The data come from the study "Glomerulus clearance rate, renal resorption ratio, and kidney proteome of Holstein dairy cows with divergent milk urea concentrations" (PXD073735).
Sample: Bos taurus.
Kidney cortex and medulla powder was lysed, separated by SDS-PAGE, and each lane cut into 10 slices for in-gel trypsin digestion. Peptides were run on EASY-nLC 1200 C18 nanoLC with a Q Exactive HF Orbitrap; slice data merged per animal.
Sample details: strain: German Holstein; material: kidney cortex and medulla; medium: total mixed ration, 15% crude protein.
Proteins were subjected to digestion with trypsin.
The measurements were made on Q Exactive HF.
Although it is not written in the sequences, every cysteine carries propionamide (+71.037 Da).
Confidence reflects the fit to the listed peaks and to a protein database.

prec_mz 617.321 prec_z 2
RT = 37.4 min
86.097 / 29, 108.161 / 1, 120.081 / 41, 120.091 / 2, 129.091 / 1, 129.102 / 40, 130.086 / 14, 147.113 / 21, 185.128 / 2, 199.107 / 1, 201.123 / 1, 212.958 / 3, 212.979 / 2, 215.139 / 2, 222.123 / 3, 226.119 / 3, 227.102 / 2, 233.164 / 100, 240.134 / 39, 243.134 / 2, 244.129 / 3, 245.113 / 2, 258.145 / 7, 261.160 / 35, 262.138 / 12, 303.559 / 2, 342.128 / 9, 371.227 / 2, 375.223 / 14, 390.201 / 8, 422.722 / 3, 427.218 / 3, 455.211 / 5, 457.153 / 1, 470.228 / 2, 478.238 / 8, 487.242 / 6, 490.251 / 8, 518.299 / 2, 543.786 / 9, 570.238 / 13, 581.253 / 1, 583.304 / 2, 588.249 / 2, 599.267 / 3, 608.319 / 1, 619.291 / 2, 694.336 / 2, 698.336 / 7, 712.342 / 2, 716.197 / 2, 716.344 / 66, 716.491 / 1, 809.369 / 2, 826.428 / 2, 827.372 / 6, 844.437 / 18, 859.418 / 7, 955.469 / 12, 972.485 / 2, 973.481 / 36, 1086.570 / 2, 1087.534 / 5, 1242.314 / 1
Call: FIEKPEDLDK [firm]
Chemical formula: C56H88N12O19
Theoretical neutral mass: 1232.6289 Da
Share of listed intensity explained: 92%
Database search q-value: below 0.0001
Organism: Bos taurus
Measured neutral mass: 1232.627 Da
Order not fixed by the main ion series: none
Identified fragments: L/I immonium at 86.097 | F immonium at 120.081 | y1-H2O at 129.102 | y1-NH3 at 130.086 | y1 at 147.113 | int PE-CO at 199.107 | int IE-CO at 215.139 | int PE at 227.102 | a2 at 233.164 | int EK-H2O at 240.134 | int IE at 243.134 | y2-H2O at 244.129 | y2-NH3 at 245.113 | int EK at 258.145 | b2 at 261.160 | y2 at 262.138 | int PED at 342.128 | int IEK at 371.227 | y3 at 375.223 | b3 at 390.201 | y7++ at 422.722 | int PEDL at 455.211 | b8-NH3++ at 478.238 | y8++ at 487.242 | y4 at 490.251 | b4 at 518.299 | y9++ at 543.786 | int PEDLD at 570.238 | precursor-H2O++ at 608.319 | y5 at 619.291 | y6-H2O at 698.336 | y6 at 716.344 | y7-H2O at 826.428 | y7 at 844.437 | b7 at 859.418 | b8-NH3 at 955.469 | y8 at 973.481 | y9 at 1086.570 | b9 at 1087.534